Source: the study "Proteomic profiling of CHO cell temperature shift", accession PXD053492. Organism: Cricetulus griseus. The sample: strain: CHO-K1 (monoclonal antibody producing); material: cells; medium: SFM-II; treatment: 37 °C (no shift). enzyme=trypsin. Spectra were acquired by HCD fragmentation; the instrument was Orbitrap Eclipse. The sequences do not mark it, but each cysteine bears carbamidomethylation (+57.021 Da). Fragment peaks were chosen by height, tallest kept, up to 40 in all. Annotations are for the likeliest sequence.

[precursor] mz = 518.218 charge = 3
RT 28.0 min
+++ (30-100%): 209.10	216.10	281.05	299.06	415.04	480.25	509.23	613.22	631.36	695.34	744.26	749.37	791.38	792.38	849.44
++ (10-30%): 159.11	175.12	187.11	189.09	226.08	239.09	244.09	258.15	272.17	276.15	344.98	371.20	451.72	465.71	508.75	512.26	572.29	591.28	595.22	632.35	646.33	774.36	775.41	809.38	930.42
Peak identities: {"y2 +EK": 276.15, "y4 +GF": 480.25, "y6 +SQ": 695.34, "y7 +N": 809.38, "b2 +AH": 209.10, "b6": 613.22, "b7 +M": 744.26, "y2-H2O": 258.15, "y5-NH3": 591.28, "b6-H2O": 595.22}
Rank 1: AHDSSDMNSQGFEK
Match confidence: fairly confident, 90%
Mods: none
Formula: C62H93N19O26S
Calculated monoisotopic mass: 1551.6260 Da
Explained intensity: 32%
Bond coverage: 6 of 13
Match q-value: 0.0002
Stretches of unproven order: A1-H2, D3-D6, S9-Q10, G11-F12, E13-K14